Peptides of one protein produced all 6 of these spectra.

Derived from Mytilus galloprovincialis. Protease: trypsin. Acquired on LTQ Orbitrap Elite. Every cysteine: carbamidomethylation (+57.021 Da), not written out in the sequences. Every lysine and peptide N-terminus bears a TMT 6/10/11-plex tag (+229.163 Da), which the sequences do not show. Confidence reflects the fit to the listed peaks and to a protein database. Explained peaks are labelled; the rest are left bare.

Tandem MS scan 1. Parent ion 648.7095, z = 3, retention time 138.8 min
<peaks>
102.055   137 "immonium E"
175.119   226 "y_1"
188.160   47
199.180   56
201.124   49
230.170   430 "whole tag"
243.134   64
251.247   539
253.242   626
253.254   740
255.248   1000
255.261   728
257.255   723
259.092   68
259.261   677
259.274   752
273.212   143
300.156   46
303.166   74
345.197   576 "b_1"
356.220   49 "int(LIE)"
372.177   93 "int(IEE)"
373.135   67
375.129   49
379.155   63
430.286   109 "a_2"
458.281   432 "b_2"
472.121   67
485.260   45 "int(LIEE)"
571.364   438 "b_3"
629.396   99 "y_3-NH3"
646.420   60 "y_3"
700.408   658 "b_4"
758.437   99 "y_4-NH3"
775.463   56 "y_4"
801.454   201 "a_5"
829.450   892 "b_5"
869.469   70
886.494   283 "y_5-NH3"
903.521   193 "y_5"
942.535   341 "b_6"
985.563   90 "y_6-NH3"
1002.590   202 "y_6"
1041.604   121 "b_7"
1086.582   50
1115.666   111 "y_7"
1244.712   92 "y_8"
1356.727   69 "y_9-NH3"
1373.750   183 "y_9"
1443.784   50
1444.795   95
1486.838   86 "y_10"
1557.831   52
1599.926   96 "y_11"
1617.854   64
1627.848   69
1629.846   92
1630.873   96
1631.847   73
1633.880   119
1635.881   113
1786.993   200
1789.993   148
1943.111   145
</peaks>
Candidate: DLIEELVQENKR 99%

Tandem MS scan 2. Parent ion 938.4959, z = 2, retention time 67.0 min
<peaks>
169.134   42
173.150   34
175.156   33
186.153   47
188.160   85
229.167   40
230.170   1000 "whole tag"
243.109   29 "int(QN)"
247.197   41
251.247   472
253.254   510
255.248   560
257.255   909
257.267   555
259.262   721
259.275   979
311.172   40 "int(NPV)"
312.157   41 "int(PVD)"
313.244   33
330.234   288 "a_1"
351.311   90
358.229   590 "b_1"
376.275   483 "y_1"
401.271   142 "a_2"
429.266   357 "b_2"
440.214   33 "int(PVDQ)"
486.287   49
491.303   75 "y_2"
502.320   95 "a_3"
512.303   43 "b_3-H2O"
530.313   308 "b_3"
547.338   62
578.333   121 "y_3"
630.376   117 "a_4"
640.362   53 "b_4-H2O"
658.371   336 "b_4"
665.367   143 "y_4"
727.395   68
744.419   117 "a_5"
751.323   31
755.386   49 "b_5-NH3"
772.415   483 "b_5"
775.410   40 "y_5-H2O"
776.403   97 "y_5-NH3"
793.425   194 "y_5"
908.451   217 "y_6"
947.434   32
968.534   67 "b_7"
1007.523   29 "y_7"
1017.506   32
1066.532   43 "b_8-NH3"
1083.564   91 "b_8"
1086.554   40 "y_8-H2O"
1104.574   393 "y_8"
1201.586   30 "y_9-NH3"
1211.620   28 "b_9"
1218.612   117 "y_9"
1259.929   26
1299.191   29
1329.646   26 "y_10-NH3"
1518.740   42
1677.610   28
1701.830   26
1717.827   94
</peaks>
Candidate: QATQNPVDQSSDK 99%

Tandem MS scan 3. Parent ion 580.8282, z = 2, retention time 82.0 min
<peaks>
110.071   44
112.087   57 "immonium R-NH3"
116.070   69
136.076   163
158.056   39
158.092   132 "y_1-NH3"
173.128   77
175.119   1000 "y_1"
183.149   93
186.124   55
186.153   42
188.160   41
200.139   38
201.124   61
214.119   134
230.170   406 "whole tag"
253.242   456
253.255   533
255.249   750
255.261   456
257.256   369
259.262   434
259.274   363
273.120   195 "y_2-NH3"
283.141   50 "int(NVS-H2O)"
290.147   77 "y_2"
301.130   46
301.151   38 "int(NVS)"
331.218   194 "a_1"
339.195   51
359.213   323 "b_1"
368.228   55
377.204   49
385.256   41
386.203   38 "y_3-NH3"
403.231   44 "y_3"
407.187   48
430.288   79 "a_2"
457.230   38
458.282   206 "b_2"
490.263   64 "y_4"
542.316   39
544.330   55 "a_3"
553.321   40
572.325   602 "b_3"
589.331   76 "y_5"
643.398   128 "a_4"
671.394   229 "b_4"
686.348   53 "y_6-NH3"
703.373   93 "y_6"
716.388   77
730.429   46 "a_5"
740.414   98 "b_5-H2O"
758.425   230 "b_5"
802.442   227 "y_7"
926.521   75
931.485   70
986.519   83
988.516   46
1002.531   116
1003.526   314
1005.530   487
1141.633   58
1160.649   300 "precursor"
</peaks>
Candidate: EVNVSIDR 99%

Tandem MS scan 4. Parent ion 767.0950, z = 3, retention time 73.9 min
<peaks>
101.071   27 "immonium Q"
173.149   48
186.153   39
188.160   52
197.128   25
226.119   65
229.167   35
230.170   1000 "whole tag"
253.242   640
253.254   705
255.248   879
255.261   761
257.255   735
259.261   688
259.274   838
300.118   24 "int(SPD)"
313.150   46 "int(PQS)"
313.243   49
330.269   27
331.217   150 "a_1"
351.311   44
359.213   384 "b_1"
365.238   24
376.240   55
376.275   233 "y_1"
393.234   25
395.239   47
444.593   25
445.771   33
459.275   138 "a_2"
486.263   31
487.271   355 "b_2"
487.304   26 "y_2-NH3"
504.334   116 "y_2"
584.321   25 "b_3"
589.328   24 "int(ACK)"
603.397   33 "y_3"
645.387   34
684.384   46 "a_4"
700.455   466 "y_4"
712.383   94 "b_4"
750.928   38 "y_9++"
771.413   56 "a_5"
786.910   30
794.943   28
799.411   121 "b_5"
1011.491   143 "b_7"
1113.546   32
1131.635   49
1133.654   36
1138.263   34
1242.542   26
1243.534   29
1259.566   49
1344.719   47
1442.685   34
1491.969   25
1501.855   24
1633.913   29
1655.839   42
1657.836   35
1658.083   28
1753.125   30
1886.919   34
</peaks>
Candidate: EQPQSPDACKPVQK 99%

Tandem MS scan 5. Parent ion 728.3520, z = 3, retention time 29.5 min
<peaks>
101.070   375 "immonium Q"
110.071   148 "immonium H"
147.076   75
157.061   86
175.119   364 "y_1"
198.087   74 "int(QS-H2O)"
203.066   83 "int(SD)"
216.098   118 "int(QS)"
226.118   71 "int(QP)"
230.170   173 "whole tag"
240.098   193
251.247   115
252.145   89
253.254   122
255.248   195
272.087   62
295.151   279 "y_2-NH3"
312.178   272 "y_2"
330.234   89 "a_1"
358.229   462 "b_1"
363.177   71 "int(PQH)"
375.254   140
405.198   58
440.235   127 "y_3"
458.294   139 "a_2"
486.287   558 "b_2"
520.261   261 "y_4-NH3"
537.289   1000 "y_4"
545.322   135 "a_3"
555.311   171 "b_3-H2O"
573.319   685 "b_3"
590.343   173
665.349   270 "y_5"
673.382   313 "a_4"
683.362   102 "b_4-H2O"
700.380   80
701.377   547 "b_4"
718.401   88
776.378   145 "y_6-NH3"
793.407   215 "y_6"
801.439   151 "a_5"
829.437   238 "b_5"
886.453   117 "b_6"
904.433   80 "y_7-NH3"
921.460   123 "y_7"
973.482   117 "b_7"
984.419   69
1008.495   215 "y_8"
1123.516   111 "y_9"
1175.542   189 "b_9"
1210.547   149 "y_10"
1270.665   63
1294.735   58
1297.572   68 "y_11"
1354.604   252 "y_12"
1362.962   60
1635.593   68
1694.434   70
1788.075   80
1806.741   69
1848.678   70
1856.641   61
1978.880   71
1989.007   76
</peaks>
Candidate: QQSQQGSSDSQQQPQHR 99%

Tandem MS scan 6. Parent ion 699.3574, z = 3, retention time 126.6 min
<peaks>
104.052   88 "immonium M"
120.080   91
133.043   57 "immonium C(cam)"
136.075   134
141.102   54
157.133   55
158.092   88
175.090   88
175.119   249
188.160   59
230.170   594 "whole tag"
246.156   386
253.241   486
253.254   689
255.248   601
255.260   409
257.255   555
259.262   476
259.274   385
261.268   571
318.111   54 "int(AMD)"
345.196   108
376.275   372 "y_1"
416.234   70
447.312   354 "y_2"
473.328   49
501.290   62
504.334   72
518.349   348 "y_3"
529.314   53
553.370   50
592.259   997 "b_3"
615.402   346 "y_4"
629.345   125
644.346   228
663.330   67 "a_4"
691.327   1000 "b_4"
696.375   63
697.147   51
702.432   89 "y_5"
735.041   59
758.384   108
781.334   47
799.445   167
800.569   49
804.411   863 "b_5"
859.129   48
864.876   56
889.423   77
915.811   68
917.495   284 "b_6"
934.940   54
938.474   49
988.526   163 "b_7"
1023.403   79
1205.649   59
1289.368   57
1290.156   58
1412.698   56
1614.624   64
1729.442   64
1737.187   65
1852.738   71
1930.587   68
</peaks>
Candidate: SCDVILAMDCSPAAK 99%

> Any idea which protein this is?
Vitellogenin (MGAL_10B083961, A0A8B6F3S5).